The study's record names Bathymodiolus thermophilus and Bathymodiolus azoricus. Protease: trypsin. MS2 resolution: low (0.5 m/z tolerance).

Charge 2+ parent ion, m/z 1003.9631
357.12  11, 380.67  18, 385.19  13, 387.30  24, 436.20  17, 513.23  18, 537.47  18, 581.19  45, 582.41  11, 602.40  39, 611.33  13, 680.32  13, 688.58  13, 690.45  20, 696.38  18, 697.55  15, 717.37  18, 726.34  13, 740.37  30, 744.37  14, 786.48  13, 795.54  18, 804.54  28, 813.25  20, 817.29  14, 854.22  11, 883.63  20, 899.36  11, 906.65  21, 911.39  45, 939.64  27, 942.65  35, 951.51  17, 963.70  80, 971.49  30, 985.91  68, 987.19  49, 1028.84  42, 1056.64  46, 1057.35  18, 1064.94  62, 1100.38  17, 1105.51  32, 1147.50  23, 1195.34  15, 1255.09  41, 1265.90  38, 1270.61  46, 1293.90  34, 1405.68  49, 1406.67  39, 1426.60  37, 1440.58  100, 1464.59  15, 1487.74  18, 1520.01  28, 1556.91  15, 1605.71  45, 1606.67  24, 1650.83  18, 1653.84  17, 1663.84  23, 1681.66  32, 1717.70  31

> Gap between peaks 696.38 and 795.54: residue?
Between the peaks lies a gap of 99.16, matching valine (V), for which the residue mass is 99.07.

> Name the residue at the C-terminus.
It is lysine (K).

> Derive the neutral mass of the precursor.
Take the m/z, subtract 1.00728, multiply what remains by 2, and you get 2005.912 Da.

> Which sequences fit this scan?
WSQSLSDM[Oxidation]NFVDGTIYK
Reliability: 99%

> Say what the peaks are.
* 385.19 = b3-NH3
* 581.19 = y5
* 602.40 = b5
* 696.38 = y6
* 786.48 = b7-H2O
* 795.54 = y7
* 804.54 = b7
* 911.39 = y16++
* 942.65 = y8
* 951.51 = b8
* 1056.64 = y9
* 1405.68 = y12
* 1406.67 = y12 M+1
* 1426.60 = b12
* 1605.71 = y14
* 1606.67 = y14 M+1

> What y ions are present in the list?
y5, y6, y7, y8, y9, y12, y14 and y16.

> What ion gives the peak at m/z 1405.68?
It is y12 at m/z 1405.68: the last 12 residues (SDMNFVDGTIYK), charge 1+.

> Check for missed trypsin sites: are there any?
None.

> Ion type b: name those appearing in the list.
b5, b7, b8 and b12.